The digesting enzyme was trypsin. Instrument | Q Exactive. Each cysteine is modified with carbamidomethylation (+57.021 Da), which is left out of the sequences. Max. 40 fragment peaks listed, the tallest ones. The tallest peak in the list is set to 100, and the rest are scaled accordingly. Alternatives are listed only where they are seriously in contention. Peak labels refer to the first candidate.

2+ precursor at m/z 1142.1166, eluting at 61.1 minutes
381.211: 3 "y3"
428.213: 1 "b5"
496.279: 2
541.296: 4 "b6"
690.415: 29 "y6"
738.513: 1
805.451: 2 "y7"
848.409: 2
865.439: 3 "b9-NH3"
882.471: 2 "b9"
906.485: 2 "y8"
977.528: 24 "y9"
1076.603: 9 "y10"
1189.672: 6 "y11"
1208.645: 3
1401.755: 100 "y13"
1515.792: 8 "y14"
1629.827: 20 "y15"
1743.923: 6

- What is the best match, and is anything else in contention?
  - AIGADLLNNPDLVATDPVISFK (secure)

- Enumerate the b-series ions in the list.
  b5, b6 and b9.

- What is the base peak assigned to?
  m/z 1401.755 corresponds to y13, i.e. the last 13 residues (PDLVATDPVISFK), charge 1+.

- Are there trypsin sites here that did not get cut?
  It has none.

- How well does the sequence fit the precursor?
  Referenced to the computed m/z of 1142.1152, the error is +1.2 ppm.